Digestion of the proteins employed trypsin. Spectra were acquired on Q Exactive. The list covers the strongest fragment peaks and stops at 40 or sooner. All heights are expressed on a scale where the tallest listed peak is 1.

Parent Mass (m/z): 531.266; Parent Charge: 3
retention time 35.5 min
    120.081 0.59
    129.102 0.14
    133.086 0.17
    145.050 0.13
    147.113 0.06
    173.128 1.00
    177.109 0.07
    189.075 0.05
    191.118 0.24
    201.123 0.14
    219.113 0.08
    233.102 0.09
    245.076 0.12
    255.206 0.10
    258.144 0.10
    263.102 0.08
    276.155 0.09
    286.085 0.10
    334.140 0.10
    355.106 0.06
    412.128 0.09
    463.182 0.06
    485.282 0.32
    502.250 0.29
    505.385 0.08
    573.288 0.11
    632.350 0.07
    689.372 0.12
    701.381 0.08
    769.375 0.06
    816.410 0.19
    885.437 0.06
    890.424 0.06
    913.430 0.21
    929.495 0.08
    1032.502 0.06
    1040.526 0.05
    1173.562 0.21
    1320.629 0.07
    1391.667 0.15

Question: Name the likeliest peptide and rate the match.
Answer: SIAFDEIDKAPEEK
P(correct): 99%

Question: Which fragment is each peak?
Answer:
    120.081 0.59 [F immonium]
    129.102 0.14 [y1-H2O]
    133.086 0.17 [?]
    145.050 0.13 [?]
    147.113 0.06 [y1]
    173.128 1.00 [a2]
    177.109 0.07 [?]
    189.075 0.05 [?]
    191.118 0.24 [internal-AF-CO]
    201.123 0.14 [b2]
    219.113 0.08 [internal-AF]
    233.102 0.09 [?]
    245.076 0.12 [internal-DE]
    255.206 0.10 [?]
    258.144 0.10 [y2-H2O]
    263.102 0.08 [internal-FD]
    276.155 0.09 [y2]
    286.085 0.10 [?]
    334.140 0.10 [internal-AFD]
    355.106 0.06 [?]
    412.128 0.09 [?]
    463.182 0.06 [internal-AFDE]
    485.282 0.32 [?]
    502.250 0.29 [y4]
    505.385 0.08 [?]
    573.288 0.11 [y5]
    632.350 0.07 [?]
    689.372 0.12 [?]
    701.381 0.08 [y6]
    769.375 0.06 [?]
    816.410 0.19 [y7]
    885.437 0.06 [?]
    890.424 0.06 [?]
    913.430 0.21 [?]
    929.495 0.08 [y8]
    1032.502 0.06 [?]
    1040.526 0.05 [y9-H2O]
    1173.562 0.21 [y10]
    1320.629 0.07 [y11]
    1391.667 0.15 [y12]

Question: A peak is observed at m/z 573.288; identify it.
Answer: Identity of m/z 573.288: y5 - the last 5 residues (APEEK), charge 1+.

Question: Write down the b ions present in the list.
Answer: b2.

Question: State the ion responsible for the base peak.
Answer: Ion a2 is the peak at m/z 173.128: the first 2 residues (SI), charge 1+, minus CO.

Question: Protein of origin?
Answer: Elongation factor Tu (LOC112272962, A0A2K1IVK9, Physcomitrium patens), residues 183 to 196; it is shared, with other genes numbering 2.